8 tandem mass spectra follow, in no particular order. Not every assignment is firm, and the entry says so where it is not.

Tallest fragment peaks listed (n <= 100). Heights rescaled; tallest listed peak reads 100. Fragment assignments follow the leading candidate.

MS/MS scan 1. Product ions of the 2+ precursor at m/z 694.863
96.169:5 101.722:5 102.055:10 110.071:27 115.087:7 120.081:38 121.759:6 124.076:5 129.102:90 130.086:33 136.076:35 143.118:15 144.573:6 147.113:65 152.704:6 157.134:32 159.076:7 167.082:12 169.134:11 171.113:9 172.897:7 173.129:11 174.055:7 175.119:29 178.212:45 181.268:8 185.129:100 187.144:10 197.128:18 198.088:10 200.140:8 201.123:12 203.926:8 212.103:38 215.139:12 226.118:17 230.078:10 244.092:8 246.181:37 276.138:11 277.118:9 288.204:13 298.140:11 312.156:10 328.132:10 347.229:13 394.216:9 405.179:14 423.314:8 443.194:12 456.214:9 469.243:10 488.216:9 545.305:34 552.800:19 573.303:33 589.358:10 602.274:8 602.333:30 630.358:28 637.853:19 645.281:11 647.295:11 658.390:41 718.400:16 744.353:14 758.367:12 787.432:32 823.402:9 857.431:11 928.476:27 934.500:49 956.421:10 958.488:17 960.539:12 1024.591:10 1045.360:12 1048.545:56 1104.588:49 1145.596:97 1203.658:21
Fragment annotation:
a1 102.055
immonium F 120.081
y1 175.119
a2 215.139
y2 288.204
y6++ 394.216
internal PNFE 488.216
y4 545.305
y9++ 573.303
y5 658.390
y6 787.432
y7 934.500
y8 1048.545
y9 1145.596
Peptide matches:
* (ac)-SIPNFEIQELR via the M+1 peak: almost certain
Formula: C62H98N16O20
Calculated mass: 1386.7143 Da

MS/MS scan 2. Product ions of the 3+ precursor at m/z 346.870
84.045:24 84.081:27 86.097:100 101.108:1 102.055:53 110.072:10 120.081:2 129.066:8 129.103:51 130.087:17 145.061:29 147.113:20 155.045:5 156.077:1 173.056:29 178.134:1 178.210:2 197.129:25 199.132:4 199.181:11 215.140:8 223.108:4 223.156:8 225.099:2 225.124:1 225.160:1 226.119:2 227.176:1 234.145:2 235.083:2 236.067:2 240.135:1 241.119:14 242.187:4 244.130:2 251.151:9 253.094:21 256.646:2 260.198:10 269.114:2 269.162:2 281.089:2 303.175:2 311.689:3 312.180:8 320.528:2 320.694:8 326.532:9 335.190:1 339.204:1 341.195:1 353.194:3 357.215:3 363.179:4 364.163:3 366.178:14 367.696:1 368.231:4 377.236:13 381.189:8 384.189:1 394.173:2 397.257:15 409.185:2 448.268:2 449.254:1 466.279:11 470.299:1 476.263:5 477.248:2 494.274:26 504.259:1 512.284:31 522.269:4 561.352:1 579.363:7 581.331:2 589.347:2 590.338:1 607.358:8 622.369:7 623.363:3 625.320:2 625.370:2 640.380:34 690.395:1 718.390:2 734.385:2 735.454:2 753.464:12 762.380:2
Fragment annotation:
immonium E-H2O 84.045
immonium K-NH3 84.081
immonium L/I 86.097
immonium K 101.108
immonium E 102.055
immonium H 110.072
y1-H2O 129.103
y1-NH3 130.087
y1 147.113
y3++ 199.132
internal IL-CO 199.181
internal HI-CO 223.156
internal DH-CO 225.099
internal IL 227.176
y2-H2O 242.187
internal KD 244.130
internal HI 251.151
internal DH 253.094
y4++ 256.646
y2 260.198
y5-H2O++ 311.689
y5++ 320.694
internal LKD 357.215
internal DHI 366.178
y6-H2O++ 368.231
y6++ 377.236
internal KDH 381.189
y3 397.257
internal ILKD 470.299
y4-H2O 494.274
y4 512.284
y5-H2O 622.369
y5-H2O iso1 623.363
y5 640.380
y6-H2O 735.454
y6 753.464
Peptide matches:
* (ac)-EILKDHIK via the M+1 peak: highly likely
Formula: C47H80N12O14
Calculated mass: 1036.5917 Da

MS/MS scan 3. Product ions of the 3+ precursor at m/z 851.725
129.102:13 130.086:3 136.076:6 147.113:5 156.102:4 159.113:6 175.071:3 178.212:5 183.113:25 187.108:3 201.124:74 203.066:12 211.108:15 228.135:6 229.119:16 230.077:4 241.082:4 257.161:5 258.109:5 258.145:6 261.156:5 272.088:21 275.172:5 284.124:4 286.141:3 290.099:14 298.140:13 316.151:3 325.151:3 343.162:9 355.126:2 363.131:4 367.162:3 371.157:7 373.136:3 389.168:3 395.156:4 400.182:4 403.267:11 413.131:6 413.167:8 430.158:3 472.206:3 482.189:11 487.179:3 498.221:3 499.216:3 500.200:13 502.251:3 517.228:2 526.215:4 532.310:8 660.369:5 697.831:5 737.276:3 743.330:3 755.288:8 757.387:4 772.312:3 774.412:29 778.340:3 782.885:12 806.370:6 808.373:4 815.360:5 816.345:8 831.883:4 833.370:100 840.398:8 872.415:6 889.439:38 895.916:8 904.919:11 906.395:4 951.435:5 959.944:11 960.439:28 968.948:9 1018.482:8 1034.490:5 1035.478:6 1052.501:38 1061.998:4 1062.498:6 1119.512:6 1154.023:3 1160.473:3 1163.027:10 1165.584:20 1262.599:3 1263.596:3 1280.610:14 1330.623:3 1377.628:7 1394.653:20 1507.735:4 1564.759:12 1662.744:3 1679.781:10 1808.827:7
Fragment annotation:
y1-H2O 129.102
y1-NH3 130.086
immonium Y 136.076
y1 147.113
internal VS-CO 159.113
internal SD-CO 175.071
internal VS 187.108
a2 201.124
internal SD 203.066
b2-H2O 211.108
internal VQ 228.135
b2 229.119
internal ND 230.077
y2-H2O 257.161
internal QE 258.109
y2-NH3 258.145
internal SDS-H2O 272.088
y2 275.172
internal DGL 286.141
internal SDS 290.099
b3-H2O 298.140
b3 316.151
internal LND 343.162
internal QED-H2O 355.126
internal QED 373.136
internal VSDS 389.168
internal DGLN 400.182
y3 403.267
b4-H2O 413.167
internal QEDG 430.158
internal VQED 472.206
internal N(deam)NQE 487.179
b5-H2O 500.200
y4 532.310
y5 660.369
y11++ 697.831
y6-NH3 757.387
y6 774.412
y13++ 782.885
y14-NH3++ 831.883
y14++ 840.398
y7-NH3 872.415
y7 889.439
y15-H2O++ 895.916
y15++ 904.919
y16-H2O++ 959.944
y16-NH3++ 960.439
y16++ 968.948
y17++ 1018.482
y8-H2O 1034.490
y8-NH3 1035.478
y8 1052.501
y18++ 1061.998
y18++ iso1 1062.498
y19++ 1119.512
y20-H2O++ 1154.023
y20++ 1163.027
y9 1165.584
y10-H2O 1262.599
y10-NH3 1263.596
y10 1280.610
y11-NH3 1377.628
y11 1394.653
y12 1507.735
y13 1564.759
y14 1679.781
y15 1808.827
Peptide matches:
* EVSDSVQEDGLNDLYN(deam)NQEKQK: highly likely
Formula: C105H165N29O45
Calculated mass: 2552.1514 Da

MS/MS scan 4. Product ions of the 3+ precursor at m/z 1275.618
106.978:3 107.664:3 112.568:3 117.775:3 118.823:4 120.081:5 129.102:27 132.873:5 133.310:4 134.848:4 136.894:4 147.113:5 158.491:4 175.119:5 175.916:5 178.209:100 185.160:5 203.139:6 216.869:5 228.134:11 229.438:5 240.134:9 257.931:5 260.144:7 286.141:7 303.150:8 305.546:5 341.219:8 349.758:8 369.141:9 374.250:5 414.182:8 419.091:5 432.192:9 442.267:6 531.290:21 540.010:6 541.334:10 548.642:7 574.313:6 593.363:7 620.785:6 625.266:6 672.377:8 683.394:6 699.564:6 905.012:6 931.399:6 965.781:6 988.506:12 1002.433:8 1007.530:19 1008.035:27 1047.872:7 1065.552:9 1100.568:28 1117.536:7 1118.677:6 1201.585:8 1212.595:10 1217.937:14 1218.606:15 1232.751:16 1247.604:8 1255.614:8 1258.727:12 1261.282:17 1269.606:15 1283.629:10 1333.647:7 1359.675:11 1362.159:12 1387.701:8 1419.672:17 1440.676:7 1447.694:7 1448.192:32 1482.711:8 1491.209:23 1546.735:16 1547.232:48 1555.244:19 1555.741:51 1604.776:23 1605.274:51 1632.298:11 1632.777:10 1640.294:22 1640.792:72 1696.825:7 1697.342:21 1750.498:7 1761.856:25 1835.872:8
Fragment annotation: none made
Peptide matches: no peptide assigned

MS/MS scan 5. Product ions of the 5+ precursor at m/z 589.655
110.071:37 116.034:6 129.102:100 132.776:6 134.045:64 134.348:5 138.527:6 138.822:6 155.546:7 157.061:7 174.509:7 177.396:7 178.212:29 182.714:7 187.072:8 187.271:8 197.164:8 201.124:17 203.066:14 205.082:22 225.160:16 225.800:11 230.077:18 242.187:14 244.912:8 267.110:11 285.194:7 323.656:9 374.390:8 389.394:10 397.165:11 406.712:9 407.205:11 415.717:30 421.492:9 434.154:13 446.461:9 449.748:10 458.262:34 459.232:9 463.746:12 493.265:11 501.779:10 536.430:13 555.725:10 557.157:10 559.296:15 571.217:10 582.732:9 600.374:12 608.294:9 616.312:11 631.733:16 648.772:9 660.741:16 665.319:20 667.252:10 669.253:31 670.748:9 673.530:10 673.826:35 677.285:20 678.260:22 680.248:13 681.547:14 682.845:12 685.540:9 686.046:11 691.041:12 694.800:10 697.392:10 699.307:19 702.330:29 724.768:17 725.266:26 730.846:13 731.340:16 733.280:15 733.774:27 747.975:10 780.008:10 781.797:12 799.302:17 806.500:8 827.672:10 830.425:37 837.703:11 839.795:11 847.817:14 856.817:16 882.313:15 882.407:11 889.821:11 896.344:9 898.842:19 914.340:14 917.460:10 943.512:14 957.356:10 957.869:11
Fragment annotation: none made
Peptide matches: unknown

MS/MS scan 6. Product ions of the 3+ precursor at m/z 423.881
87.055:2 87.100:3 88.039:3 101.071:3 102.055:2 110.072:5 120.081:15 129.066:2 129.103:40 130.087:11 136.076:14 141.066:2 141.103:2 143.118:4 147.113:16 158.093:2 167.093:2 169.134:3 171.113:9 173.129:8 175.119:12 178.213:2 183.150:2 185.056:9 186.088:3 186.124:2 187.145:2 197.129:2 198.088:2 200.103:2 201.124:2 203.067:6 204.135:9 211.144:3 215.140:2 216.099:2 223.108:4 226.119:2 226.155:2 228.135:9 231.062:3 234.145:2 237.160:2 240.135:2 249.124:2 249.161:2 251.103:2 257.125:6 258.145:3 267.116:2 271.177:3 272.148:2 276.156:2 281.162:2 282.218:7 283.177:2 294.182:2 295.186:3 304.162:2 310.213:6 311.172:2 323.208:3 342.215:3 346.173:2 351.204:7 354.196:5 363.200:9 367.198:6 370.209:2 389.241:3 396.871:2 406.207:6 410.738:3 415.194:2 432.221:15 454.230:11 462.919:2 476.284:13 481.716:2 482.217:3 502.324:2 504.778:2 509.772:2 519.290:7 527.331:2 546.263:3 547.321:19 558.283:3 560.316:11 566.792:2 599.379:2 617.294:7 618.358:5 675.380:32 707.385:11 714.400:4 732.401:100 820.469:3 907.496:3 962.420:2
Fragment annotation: none made
Peptide matches: none found

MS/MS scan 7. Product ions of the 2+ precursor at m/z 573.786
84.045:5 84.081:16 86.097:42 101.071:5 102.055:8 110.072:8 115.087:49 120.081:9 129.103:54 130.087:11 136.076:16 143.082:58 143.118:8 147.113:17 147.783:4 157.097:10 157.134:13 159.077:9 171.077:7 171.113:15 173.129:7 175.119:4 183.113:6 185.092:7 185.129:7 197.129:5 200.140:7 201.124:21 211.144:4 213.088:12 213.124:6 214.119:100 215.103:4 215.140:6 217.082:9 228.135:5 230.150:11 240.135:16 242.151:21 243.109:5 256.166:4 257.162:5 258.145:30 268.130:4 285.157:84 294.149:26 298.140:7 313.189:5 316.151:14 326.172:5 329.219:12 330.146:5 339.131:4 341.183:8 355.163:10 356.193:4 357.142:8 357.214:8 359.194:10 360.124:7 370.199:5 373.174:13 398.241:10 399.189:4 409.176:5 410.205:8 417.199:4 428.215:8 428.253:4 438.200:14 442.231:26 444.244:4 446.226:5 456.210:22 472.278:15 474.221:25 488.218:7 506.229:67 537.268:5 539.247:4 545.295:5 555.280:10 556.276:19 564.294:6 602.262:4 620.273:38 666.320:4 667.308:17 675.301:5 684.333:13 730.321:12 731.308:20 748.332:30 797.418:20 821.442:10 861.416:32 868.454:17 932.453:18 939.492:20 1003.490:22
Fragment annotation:
immonium Q-NH3 84.045
immonium K-NH3 84.081
immonium L/I 86.097
immonium Q 101.071
y1-H2O 129.103
y1-NH3 130.087
y1 147.113
a2 185.129
b2 213.124
y2-CH4SO 230.150
a3 256.166
y2 294.149
internal ALQ 313.189
internal LQN 356.193
internal PDM(ox) 360.124
y3 409.176
y4-CH4SO 442.231
y4-H2O 488.218
y4 506.229
y5-CH4SO 556.276
y5-H2O 602.262
y5 620.273
y6-CH4SO 684.333
y6-H2O 730.321
y6-NH3 731.308
y6 748.332
y7-CH4SO 797.418
y7 861.416
y8-CH4SO 868.454
y8 932.453
y9-CH4SO 939.492
y9 1003.490
Peptide matches:
* (ac)-VAALQNPDM(ox)K via the M+2 peak: highly likely
Formula: C48H81N13O17S
Calculated mass: 1143.5594 Da

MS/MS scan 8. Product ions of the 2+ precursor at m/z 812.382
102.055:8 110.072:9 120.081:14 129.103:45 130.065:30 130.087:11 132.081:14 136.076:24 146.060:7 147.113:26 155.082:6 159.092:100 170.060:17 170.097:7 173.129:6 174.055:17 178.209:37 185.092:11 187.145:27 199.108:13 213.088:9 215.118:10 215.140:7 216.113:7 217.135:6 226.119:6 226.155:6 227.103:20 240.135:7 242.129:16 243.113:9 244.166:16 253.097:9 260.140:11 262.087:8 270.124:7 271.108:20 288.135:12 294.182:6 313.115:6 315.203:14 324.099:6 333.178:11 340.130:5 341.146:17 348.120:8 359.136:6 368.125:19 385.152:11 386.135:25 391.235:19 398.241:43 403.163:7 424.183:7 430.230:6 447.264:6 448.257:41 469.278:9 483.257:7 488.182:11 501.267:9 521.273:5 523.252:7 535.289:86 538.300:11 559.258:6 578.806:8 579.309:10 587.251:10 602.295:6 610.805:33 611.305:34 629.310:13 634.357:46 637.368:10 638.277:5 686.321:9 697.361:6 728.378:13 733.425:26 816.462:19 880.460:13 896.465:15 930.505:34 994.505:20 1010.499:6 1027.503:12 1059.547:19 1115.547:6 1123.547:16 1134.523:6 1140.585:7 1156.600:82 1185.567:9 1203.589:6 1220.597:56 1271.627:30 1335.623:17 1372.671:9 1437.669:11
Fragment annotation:
immonium E 102.055
immonium F 120.081
y1-H2O 129.103
y1-NH3 130.087
y1 147.113
immonium W 159.092
a2 260.140
b2-H2O 270.124
b2 288.135
y2 294.182
internal PEN 341.146
b3-H2O 385.152
y3 391.235
b3 403.163
y4 448.257
internal PENM(ox) 488.182
y5 535.289
y11-CH4SO++ 578.806
y11-CH4SO++ iso1 579.309
internal PENM(ox)V 587.251
y11-NH3++ 602.295
y11++ 610.805
y11++ iso1 611.305
y6 634.357
internal PENM(ox)VV 686.321
y7 733.425
y8-CH4SO 816.462
y8 880.460
y9-CH4SO 930.505
y9 994.505
y10-CH4SO 1059.547
y10 1123.547
y11-CH4SO 1156.600
y11 1220.597
y12-CH4SO 1271.627
y12 1335.623
y13-CH4SO 1372.671
Peptide matches:
* WTDPENM(ox)VVSGPFK via the M+1 peak: almost certain
Formula: C73H107N17O23S
Calculated mass: 1621.7446 Da

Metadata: Derived from Borreliella burgdorferi. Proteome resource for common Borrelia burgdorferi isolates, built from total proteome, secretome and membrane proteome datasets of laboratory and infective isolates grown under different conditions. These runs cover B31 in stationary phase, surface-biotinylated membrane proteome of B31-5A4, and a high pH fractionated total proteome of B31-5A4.